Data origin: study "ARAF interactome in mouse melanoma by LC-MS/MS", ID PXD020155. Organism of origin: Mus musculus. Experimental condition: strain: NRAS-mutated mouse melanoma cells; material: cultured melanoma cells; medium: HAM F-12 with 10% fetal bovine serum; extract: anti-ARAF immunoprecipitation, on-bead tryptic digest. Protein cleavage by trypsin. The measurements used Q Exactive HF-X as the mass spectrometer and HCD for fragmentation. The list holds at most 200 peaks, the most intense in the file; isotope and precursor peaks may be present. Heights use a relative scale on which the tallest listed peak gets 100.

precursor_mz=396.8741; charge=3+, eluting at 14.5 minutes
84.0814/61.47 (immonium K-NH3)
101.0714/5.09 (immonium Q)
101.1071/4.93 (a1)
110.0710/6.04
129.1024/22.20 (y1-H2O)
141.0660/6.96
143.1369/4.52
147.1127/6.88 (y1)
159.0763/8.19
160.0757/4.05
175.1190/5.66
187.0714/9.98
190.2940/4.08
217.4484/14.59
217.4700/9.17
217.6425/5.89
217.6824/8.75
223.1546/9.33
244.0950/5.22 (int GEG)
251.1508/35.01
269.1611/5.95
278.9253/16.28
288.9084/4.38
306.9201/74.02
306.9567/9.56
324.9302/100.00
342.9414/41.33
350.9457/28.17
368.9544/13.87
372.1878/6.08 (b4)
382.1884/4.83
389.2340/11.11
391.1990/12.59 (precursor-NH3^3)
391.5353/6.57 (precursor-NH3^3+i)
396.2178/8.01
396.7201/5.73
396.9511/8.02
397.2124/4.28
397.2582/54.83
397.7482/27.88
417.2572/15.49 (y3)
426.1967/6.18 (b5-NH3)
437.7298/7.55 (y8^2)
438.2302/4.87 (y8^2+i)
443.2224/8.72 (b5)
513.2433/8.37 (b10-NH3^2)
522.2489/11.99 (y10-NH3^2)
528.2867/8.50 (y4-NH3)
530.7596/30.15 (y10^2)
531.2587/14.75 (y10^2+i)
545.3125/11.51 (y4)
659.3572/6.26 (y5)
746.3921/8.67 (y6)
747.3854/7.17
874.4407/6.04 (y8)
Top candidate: KGEGASNQNRK (0.99)
Chemical formula: C46H81N19O18 | Theoretical neutral mass: 1187.6007 Da | Precursor mass error: -0.2 ppm | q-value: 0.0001 | Taxon: Mus musculus | Observed mass: 1187.600 Da | Stretches of unproven order: G2-E3, N9-R10